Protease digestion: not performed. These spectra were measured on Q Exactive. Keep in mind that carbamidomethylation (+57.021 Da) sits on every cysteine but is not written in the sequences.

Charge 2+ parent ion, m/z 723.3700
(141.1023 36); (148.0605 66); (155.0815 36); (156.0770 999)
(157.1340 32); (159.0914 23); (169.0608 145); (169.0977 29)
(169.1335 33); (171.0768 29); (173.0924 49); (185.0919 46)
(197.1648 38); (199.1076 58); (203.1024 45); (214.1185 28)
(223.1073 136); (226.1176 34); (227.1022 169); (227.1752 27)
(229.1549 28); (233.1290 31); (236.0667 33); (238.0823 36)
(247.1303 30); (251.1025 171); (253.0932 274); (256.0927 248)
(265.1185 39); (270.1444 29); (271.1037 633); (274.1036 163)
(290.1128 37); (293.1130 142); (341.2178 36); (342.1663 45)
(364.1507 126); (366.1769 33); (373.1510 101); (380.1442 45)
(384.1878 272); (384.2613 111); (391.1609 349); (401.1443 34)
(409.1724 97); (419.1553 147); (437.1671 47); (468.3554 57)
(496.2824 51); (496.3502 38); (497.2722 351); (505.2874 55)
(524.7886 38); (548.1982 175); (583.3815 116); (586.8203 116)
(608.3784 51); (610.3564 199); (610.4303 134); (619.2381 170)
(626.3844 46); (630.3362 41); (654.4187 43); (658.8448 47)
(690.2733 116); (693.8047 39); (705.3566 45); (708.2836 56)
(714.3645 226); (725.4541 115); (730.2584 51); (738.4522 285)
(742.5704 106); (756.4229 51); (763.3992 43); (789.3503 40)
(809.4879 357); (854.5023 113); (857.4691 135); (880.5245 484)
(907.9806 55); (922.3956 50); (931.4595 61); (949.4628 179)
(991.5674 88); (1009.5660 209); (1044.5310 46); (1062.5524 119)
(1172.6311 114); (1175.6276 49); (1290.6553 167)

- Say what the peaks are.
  {"y1 +H": 156.08, "y2 +D": 271.10, "y3 +L": 384.19, "y4 +L": 497.27, "y5 +I": 610.36, "y6 +K": 738.45, "y7 +A": 809.49, "y8 +A": 880.52, "y9 +E": 1009.57, "y9^2+": 505.29, "y10 +Y": 1172.63, "y10^2+": 586.82, "y11^2+ +S": 630.34, "y12^2+ +G": 658.84, "b3 +EGS": 274.10, "b4 +Y": 437.17, "b7 +EAA": 708.28, "b9 +KI": 949.46, "b10 +L": 1062.55, "b11 +L": 1175.63, "b12 +D": 1290.66, "y2-H2O": 253.09, "y3-H2O": 366.18, "y9-H2O^2+": 496.28, "b2-H2O": 169.06, "b3-H2O": 256.09, "b4-H2O": 419.16, "b5-H2O": 548.20, "b6-H2O": 619.24, "b7-H2O": 690.27, "b9-H2O": 931.46, "b10-H2O": 1044.53, "a4": 409.17, "parent-H2O^2+": 714.36, "int SY-CO": 223.11, "int IL": 227.18, "int SY": 251.10, "int YE-CO": 265.12, "int YE": 293.11, "int YEA": 364.15, "int SYE": 380.14, "int AAKI": 384.26, "int KILL": 468.36}

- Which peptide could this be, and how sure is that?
  EGSYEAAKILLDH (prob. 85%) or EGSYEAAKLLLDH (prob. 15%)
Mass alone cannot separate the I and L versions.

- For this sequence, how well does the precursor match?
  By calculation the m/z is 723.3672, which means an error of +3.9 ppm.

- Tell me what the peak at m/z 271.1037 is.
  Identity of m/z 271.1037: y2 - the last 2 residues (DH), charge 1+.

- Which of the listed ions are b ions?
  b3, b4, b7, b9, b10, b11 and b12.